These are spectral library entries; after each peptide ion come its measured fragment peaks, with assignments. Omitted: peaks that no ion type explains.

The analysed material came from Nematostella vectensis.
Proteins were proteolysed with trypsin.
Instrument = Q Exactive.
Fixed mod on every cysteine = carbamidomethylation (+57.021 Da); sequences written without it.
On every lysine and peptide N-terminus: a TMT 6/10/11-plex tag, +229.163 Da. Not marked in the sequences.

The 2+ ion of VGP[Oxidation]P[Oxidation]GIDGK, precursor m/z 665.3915
    pk 433.2953 100 (y2)
    pk 230.1690 71 (cleaved tag)
    pk 329.2369 44 (b1)
    pk 897.4836 40 (b7)
    pk 301.2421 35 (a1)
    pk 1001.5412 34 (y8)
    pk 548.3217 32 (y3)
    pk 944.5208 28 (y7)
    pk 386.2582 24 (b2)
    pk 831.4731 11 (y6)
    pk 754.4620 11 (a6)
    pk 782.4566 10 (b6)
    pk 376.2740 7 (y1)
    pk 669.3734 6 (b5)
    pk 512.2325 6 (internal P[Oxidation]P[Oxidation]GID)
    pk 171.0752 5 (internal GP[Oxidation])
    pk 718.4254 4 (y5)
    pk 143.0808 4 (internal GP[Oxidation]-CO)
    pk 656.3842 3 (parent-H2O^2)
    pk 661.4046 3 (y4)
    pk 983.5325 3 (y8-H2O)
    pk 926.5103 3 (y7-H2O)
    pk 569.2535 3 (internal P[Oxidation]P[Oxidation]GIDG)
    pk 531.2957 3 (y3-NH3)
    pk 416.2408 2 (y6^2)
    pk 358.2632 2 (a2)
    pk 501.2747 2 (y8^2)
Conf.: very likely, 90%